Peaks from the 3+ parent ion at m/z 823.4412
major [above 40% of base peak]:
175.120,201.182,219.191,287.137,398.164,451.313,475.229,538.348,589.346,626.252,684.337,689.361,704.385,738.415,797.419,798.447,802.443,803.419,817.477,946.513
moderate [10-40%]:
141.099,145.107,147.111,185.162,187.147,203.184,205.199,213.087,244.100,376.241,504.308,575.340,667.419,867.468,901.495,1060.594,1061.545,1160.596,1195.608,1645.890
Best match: [iTRAQ8plex]-AQAELENVSGALNEAESK[iTRAQ8plex]
Posterior probability: 99%
Formula: C90[13C]14H174N28[15N]2O38
Monoisotopic mass: 2467.3016 Da
Error: +0.1 ppm
Intensity explained: 24%
Cleavages seen: 9 of 17
Protein: Myosin-14 (MYH14, Q7Z406)
Protein positions: 1302-1319
Organism: Homo sapiens
Neutral mass: 2467.302 Da
Order not fixed by the main ion series: A1-Q2, N7-N13, A15-E16
Fragment ions: 451.313 y1, 504.308 b2, 538.348 y2, 575.340 b3, 704.385 b4, 738.415 y4, 817.477 b5, 867.468 y5, 946.513 b6

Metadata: Taxonomy: Homo sapiens. Conditions of this sample: strain: Calu-3; material: cells. Protease for the digest: trypsin. Data acquired on TripleTOF 5600.